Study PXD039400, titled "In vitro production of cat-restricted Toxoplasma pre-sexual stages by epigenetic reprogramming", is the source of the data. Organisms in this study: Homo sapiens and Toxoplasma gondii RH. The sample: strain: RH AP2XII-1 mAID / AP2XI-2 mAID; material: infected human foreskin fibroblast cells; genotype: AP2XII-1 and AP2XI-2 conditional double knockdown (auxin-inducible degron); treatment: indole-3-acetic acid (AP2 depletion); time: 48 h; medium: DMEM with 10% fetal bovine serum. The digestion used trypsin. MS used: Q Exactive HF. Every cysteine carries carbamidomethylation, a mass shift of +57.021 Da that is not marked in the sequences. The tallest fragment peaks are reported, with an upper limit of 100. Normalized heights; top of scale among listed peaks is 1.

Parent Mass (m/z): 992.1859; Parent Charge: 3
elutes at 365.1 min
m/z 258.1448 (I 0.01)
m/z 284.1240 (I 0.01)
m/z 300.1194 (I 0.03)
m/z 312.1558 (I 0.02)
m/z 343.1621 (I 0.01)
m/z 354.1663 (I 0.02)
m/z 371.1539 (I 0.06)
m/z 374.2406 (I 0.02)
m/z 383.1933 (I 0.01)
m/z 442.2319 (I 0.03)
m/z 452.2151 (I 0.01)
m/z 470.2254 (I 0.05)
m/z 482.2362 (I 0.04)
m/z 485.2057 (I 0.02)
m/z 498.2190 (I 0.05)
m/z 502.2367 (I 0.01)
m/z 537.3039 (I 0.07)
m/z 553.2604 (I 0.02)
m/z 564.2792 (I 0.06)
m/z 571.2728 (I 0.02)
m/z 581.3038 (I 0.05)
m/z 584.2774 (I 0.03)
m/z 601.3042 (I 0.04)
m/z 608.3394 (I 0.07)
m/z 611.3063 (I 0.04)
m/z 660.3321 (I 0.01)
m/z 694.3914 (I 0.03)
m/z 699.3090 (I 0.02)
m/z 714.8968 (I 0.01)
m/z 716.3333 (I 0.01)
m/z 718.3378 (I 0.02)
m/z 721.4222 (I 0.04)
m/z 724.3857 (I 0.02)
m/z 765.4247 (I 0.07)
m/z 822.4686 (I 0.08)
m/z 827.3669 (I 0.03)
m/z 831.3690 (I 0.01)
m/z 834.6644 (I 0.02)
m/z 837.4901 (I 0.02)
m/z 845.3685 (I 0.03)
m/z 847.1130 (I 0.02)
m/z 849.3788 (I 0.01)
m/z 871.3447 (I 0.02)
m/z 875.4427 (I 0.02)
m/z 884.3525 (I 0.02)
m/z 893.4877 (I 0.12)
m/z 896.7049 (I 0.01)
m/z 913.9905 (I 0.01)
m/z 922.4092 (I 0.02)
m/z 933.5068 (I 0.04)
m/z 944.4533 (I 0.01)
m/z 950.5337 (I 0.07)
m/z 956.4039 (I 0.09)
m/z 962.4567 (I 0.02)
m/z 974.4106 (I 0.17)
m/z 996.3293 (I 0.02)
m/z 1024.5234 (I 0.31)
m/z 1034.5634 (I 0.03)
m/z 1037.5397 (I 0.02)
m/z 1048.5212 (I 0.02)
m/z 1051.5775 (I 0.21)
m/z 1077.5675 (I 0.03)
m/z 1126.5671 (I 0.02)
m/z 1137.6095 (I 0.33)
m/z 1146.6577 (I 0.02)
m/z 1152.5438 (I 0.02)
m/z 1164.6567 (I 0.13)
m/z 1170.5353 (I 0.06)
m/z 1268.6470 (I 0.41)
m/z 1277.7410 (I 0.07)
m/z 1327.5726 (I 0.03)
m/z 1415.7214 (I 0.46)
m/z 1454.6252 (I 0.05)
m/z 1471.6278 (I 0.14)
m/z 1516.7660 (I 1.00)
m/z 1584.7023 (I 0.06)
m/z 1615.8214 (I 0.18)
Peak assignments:
374.2406,y3
537.3039,y4
608.3394,y5
721.4222,y6
822.4686,y7
950.5337,y8
1051.5775,y9
1164.6567,y10
1277.7410,y11
502.2367,b4
601.3042,b5
716.3333,b6
845.3685,b7
974.4106,b8
1170.5353,b10
1471.6278,b13
1584.7023,b14
258.1448,y2-NH3
933.5068,y8-NH3
1034.5634,y9-NH3
1146.6577,y10-H2O
354.1663,b3-NH3
485.2057,b4-NH3
584.2774,b5-NH3
699.3090,b6-NH3
827.3669,b7-H2O
956.4039,b8-H2O
1152.5438,b10-H2O
312.1558,int(PVD)
498.2190,int(PVDGE)
611.3063,int(PVDGEL)
Peptide call: QLEMVDEEPVDGELILLTQTIAYVQK
Reliability: 99%
Alternatives: nothing close
Calculated monoisotopic mass: 2973.5257 Da | Precursor mass error: +3.4 ppm | Backbone bonds with an ion: 17 of 25 | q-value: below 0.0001 | From protein: Brf1p family coiled coil protein (BN1205_023200, B9PGI8) | Residues: 294-319 | Precursor neutral mass: 2973.536 Da | Order taken from the database: Q1-M4, P9-V10, D11-E13, V24-K26